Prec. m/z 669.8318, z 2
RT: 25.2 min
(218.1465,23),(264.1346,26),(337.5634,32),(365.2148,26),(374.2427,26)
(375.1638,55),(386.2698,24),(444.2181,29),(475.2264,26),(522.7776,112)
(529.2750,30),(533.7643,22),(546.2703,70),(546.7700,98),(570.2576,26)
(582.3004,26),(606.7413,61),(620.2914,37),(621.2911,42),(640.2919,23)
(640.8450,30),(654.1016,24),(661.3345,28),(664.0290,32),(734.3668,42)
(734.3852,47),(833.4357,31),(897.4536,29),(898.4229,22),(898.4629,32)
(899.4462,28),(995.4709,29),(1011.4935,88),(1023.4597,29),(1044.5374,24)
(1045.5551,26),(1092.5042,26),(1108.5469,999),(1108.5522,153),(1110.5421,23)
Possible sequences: {"VMPNYNVM(ox)GVAK": "99%"}
Elemental formula: C58H95N15O17S2; Calculated mass: 1337.6472 Da; Matched intensity: 55%; Bond coverage: 7 of 11; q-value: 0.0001; From protein: Enoyl-[acyl-carrier-protein] reductase [NADH] (fabI-1, Q57EU5); Location: 155-166; Species: Brucella abortus
Fragment annotation: 218.1465 -> y2, 374.2427 -> y4, 734.3852 -> y7, 897.4536 -> y8, 1011.4935 -> y9, 1108.5469 -> y10, 620.2914 -> y11++, 546.2703 -> y10-NH3++, 375.1638 -> internal PNY, 898.4629 -> y8 13C

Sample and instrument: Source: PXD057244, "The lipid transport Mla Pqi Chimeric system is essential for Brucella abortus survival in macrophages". The sample material stems from Brucella abortus. Digested with trypsin. Instrument for these spectra: timsTOF Pro.